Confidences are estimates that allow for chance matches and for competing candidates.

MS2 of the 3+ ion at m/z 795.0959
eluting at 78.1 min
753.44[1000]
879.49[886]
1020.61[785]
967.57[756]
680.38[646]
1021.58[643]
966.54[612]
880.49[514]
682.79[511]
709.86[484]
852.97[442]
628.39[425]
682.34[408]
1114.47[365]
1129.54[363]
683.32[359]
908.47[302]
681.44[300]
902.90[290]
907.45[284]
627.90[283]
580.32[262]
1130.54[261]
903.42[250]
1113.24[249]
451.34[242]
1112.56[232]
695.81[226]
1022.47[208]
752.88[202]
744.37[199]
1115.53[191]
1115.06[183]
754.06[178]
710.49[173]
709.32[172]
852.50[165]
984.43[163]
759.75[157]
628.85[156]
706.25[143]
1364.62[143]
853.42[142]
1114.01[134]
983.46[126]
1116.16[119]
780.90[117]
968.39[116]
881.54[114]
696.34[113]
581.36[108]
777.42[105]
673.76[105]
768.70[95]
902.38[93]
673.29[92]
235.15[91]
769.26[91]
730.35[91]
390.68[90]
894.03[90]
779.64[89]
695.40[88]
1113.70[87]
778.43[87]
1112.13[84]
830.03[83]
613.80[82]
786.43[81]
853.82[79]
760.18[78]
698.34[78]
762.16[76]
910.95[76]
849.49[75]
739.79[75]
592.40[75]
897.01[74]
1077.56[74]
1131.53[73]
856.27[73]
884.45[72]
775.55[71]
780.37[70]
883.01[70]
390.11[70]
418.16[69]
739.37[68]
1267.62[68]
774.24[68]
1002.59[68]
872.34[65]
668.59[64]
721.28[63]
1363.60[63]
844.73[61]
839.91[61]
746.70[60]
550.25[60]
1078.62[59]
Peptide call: (+304.21)-IFDVQLPHYSPSDEK(+304.21) (99%)
Modified residues: a TMTpro tag on the N-terminus and a TMTpro tag on K15; Molecular formula: C97[13C]14H169N21[15N]4O32; Explained intensity: 42%; Protein match: Prostacyclin synthase (PTGIS, Q16647); Location: 107-121; Precursor neutral mass: 2382.266 Da; Order not fixed by the main ion series: F2-D3, V4-Q5, P7-H8, P11-S12
Labelled peaks: 451.34 y_1, 580.32 y_2, 695.40 y_3, 879.49 y_5, 966.54 y_6, 1129.54 y_7, 1363.60 y_9, 682.79 y_9 2+, 739.37 y_10 2+, 852.50 y_12 2+, 983.46 y_14 2+, 418.16 b_1, 680.38 b_3, 907.45 b_5, 1020.61 b_6, 627.90 b_8 2+, 709.86 b_9 2+, 752.88 b_10 2+, 902.38 b_13 2+, 1112.56 y_7-NH3, 1002.59 b_6-H2O, 581.36 y_2 isotope, 681.44 b_3 isotope, 880.49 y_5 isotope, 1021.58 b_6 isotope, 1130.54 y_7 isotope

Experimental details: The material is from Homo sapiens. Sample details: material: cultured cells; mixed conditions: mesothelioma patient-derived cell lines 7T, 8T, 13T and healthy primary control cells. The peptides come from proteins digested with trypsin. The fragmentation method was CID, and the measurements were made on Orbitrap Fusion Lumos. MS2 resolution: low (0.5 m/z tolerance).